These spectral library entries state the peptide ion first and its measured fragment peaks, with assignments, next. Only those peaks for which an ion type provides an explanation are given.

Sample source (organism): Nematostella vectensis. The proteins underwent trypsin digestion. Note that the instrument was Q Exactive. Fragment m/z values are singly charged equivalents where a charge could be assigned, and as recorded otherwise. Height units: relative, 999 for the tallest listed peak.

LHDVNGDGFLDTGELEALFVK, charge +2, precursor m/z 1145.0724
223.155=36 [a2]
246.180=62 [y2]
251.150=325 [b2]
253.093=38 [internal-HD]
314.171=22 [internal-LEA]
348.166=28 [b3-H2O]
366.177=242 [b3]
393.250=105 [y3]
437.250=25 [a4]
465.246=115 [b4]
506.337=50 [y4]
577.371=69 [y5]
579.288=84 [b5]
636.307=20 [b6]
706.415=42 [y6]
751.334=130 [b7]
792.359=25 [b15^2]
808.354=12 [b8]
819.497=37 [y7]
948.539=13 [y8]
955.428=84 [b9]
1005.562=46 [y9]
1068.513=79 [b10]
1106.611=136 [y10]
1136.083=43 [precursor-H2O^2]
1166.526=19 [b11-NH3]
1183.554=52 [b11]
1221.632=115 [y11]
1334.727=108 [y12]
1470.653=82 [b14]
1538.811=166 [y14]
1653.832=20 [y15]
1695.748=14 [b16-NH3]
1710.852=102 [y16]
1712.769=54 [b16]
1765.798=52 [b17-H2O]
1783.809=112 [b17]
1824.910=130 [y17]
1896.882=41 [b18]
1923.987=49 [y18]
2039.010=69 [y19]
2158.048=32 [y20-H2O]
2176.047=138 [y20]
2289.141=999 [precursor]
P(correct): 0.99

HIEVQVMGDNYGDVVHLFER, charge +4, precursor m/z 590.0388
175.119=335 [y1]
223.156=94 [a2]
251.151=254 [b2]
287.100=49 [internal-GDN]
304.162=321 [y2]
351.190=67 [y5^2]
362.181=72 [b3-H2O]
380.194=238 [b3]
400.726=60 [y6^2]
451.229=200 [y3]
479.263=454 [b4]
536.282=194 [y9^2]
564.314=258 [y4]
607.320=999 [b5]
701.376=654 [y5]
706.388=758 [b6]
752.351=520 [y13-NH3^2]
800.440=487 [y6]
817.868=51 [y14-NH3^2]
826.374=181 [y14^2]
899.517=98 [y7]
1014.541=62 [y8]
1071.565=603 [y9]
1234.623=121 [y10]
1348.661=124 [y11]
1520.709=561 [y13]
P(correct): 0.99

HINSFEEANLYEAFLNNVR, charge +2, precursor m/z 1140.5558
175.119=41 [y1]
223.155=231 [a2]
251.150=200 [b2]
347.183=74 [b3-H2O]
365.193=32 [b3]
388.229=17 [y3]
434.213=21 [b4-H2O]
452.225=21 [b4]
502.273=34 [y4]
571.300=26 [a5]
581.283=34 [b5-H2O]
599.295=28 [b5]
615.356=38 [y5]
728.335=58 [b6]
762.425=55 [y6]
833.465=78 [y7]
857.382=53 [b7]
928.415=30 [b8]
962.503=63 [y8]
1042.460=42 [b9]
1125.568=116 [y9]
1131.552=40 [precursor-H2O^2]
1155.543=54 [b10]
1238.651=53 [y10]
1318.608=34 [b11]
1352.695=54 [y11]
1423.729=111 [y12]
1447.645=19 [b12]
1518.682=23 [b13]
1552.778=89 [y13]
1665.757=21 [b14]
1681.819=112 [y14]
1828.883=58 [y15]
1915.921=79 [y16]
2011.965=24 [y17-H2O]
2029.975=128 [y17]
2143.050=32 [y18]
2280.102=999 [precursor]
P(correct): 0.99

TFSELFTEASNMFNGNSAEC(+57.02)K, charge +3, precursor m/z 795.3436
202.082=127 [internal-SN]
215.139=71 [internal-EL-CO]
217.081=155 [internal-SE]
221.129=769 [a2]
231.096=84 [internal-TE]
243.134=42 [internal-EL]
249.124=278 [b2]
302.135=38 [internal-TEA]
307.143=477 [y2]
318.145=83 [b3-H2O]
330.165=152 [internal-SEL]
336.155=70 [b3]
418.177=173 [y3-H2O]
436.187=132 [y3]
447.188=120 [b4-H2O]
449.204=35 [internal-FTEA]
465.195=31 [b4]
477.234=34 [internal-FSEL]
507.224=145 [y4]
560.272=185 [b5-H2O]
578.280=154 [b5]
594.256=242 [y5]
707.336=106 [b6-H2O]
708.293=168 [y6]
748.293=39 [y7-NH3]
765.316=650 [y7]
862.328=310 [y8-NH3]
879.361=999 [y8]
937.424=97 [b8-H2O]
955.440=44 [b8]
1009.406=225 [y9-NH3]
1026.430=905 [y9]
1157.475=206 [y10]
1209.550=66 [b11-H2O]
1254.483=38 [y11-NH3]
1271.513=68 [y11]
P(correct): 0.99